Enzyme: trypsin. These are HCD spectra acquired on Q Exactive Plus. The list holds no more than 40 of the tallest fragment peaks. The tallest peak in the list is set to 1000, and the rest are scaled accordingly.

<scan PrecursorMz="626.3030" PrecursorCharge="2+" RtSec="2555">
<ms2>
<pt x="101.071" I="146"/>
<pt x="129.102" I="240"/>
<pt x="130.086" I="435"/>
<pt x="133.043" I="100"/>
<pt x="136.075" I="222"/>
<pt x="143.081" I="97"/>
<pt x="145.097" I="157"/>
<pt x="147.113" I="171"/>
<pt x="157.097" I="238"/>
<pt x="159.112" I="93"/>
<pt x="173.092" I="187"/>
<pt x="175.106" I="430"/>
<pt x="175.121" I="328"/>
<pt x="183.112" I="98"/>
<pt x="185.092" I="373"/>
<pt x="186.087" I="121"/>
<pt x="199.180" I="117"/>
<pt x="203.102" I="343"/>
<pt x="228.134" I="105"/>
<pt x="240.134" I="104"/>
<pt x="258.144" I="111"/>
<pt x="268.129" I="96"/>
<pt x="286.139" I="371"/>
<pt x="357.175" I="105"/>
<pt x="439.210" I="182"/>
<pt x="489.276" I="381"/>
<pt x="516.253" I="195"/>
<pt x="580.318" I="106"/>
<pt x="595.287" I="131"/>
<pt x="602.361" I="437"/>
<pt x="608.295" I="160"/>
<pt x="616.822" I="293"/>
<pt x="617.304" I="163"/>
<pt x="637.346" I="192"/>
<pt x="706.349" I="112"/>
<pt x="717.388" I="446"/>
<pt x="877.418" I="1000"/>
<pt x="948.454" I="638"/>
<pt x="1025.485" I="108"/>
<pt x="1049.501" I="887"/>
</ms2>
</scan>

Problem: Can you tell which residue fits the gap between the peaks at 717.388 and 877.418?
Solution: Gap of 160.030 observed, consistent with residue mass 160.031 for cysteine (C) with carbamidomethylation.

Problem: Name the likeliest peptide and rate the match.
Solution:
1. TTTAC(cam)DLSLNR | 0.99

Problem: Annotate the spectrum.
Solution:
133.043: imm(C(cam))
145.097: int TA-CO
173.092: int TA
175.106: a2
175.121: y1
185.092: b2-H2O
203.102: b2
228.134: int LN
286.139: b3-H2O
357.175: b4-H2O
439.210: y7++
489.276: y4
516.253: y9-H2O++
602.361: y5
717.388: y6
877.418: y7
948.454: y8
1049.501: y9

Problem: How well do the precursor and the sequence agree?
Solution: The m/z should be 626.3035 in theory, so the error is -0.8 ppm.

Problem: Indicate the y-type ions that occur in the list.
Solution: y1, y4, y5, y6, y7, y8 and y9.